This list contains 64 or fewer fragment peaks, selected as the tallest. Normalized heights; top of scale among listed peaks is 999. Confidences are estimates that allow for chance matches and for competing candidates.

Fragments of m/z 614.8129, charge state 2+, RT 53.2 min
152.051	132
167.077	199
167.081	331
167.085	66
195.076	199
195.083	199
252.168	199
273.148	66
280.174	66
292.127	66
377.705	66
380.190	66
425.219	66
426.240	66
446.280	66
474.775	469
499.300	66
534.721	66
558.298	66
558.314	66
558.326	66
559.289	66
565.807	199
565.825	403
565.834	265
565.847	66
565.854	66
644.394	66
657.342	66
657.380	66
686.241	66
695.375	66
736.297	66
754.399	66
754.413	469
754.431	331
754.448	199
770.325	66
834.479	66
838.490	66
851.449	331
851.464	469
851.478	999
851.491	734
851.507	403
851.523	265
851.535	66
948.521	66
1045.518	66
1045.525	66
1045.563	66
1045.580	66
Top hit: LS[Phospho]PPPVAGPSAR 90%
Mods: phosphorylation on S2; Calculated mass: 1227.6013 Da; Mass error: +8.1 ppm; Explained intensity: 29%; Measured neutral mass: 1227.611 Da
Fragment annotation: 426.240 = y9++ | 474.775 = y10++ | 558.298 = y6+ | 565.825 = prec-H3PO4++ | 657.380 = y7+ | 754.413 = y8+ | 851.478 = y9+ | 948.521 = y10+

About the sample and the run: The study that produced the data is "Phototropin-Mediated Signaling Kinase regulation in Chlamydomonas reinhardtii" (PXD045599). Species of origin: Chlamydomonas reinhardtii. Peptides were produced with trypsin as the protease. Spectra from TripleTOF 5600.